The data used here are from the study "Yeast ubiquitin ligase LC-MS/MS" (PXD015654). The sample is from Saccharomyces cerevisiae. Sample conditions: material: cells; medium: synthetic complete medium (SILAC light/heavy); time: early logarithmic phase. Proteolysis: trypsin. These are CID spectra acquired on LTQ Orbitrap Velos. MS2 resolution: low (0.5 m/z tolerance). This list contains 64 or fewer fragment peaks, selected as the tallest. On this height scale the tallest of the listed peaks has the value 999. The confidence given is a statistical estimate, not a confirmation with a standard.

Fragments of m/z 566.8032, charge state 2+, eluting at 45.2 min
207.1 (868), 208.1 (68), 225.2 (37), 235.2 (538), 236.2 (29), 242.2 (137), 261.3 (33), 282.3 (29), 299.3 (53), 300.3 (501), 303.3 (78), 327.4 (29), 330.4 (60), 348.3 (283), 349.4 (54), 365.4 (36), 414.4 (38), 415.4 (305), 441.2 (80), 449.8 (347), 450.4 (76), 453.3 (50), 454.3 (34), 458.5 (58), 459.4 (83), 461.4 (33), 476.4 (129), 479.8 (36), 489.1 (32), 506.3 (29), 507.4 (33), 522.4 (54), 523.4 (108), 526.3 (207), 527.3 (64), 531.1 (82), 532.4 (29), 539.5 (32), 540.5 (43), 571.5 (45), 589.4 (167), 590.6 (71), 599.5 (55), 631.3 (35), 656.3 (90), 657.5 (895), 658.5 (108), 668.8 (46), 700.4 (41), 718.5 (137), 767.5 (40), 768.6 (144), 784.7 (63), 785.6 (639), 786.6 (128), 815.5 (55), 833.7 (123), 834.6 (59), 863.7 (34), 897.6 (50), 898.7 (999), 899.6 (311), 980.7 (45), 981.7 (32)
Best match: SFLQLEDFK[Label:13C(6)]
ID confidence: near certain
Modified residues: a heavy SILAC label on K9; Elemental formula: C47[13C]6H79N11O16; Calculated monoisotopic mass: 1131.5908 Da; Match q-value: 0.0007; Protein: Glycerophosphocholine acyltransferase 1 (GPC1, P48236); Protein positions: 78-86; Protein's organism: Saccharomyces cerevisiae; Measured neutral mass: 1131.592 Da
Ion assignments:
207.1 868 a2
208.1 68 ?
225.2 37 ?
235.2 538 b2
236.2 29 ?
242.2 137 ?
261.3 33 ?
282.3 29 y2-H2O
299.3 53 ?
300.3 501 y2
303.3 78 ?
327.4 29 ?
330.4 60 b3-H2O
348.3 283 b3
349.4 54 ?
365.4 36 ?
414.4 38 ?
415.4 305 y3
441.2 80 ?
449.8 347 y7^2
450.4 76 ?
453.3 50 ?
454.3 34 ?
458.5 58 ?
459.4 83 b4-NH3
461.4 33 ?
476.4 129 b4
479.8 36 ?
489.1 32 ?
506.3 29 ?
507.4 33 ?
522.4 54 ?
523.4 108 y8^2
526.3 207 y4-H2O
527.3 64 ?
531.1 82 ?
532.4 29 ?
539.5 32 ?
540.5 43 ?
571.5 45 b5-H2O
589.4 167 b5
590.6 71 b5 iso1
599.5 55 ?
631.3 35 ?
656.3 90 ?
657.5 895 y5
658.5 108 y5 iso1
668.8 46 ?
700.4 41 b6-H2O
718.5 137 b6
767.5 40 y6-H2O
768.6 144 ?
784.7 63 ?
785.6 639 y6
786.6 128 y6 iso1
815.5 55 b7-H2O
833.7 123 b7
834.6 59 b7 iso1
863.7 34 ?
897.6 50 ?
898.7 999 y7
899.6 311 y7 iso1
980.7 45 b8
981.7 32 b8 iso1